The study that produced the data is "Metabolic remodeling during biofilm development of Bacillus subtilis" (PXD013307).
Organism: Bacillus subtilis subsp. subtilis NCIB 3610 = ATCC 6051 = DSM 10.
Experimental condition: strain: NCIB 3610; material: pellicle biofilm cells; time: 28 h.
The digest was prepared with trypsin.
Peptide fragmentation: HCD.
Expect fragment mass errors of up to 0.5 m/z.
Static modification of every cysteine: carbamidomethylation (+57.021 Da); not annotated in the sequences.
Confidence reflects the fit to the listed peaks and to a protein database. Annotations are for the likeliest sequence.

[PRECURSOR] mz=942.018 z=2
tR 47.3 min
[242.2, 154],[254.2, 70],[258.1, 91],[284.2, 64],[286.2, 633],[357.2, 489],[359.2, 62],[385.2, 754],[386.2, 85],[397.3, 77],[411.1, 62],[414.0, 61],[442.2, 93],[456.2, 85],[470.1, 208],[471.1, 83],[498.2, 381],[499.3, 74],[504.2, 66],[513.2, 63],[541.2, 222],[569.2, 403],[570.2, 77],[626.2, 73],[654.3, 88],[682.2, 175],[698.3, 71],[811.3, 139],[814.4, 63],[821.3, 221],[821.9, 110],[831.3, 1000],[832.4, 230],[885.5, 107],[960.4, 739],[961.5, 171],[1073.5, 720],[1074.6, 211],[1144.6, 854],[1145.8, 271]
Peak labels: {"y5": 504.2, "y8": 831.3, "y9": 960.4, "y10": 1073.5, "y11": 1144.6, "y16++": 821.3, "y17++": 885.5, "b2": 242.2, "b6": 626.2, "y8-NH3": 814.4, "y8 13C": 832.4, "y9 13C": 961.5, "y10 13C": 1074.6, "y11 13C": 1145.8}
Assignment: LKPGMVLAIEPMVNAGSR
Certainty: 0.99
Elemental formula: C82H143N23O23S2
Share of listed intensity explained: 51%
From protein: Methionine aminopeptidase 1 (map, P19994)
Order not fixed by the main ion series: P3-V6, P11-V13, N14-R18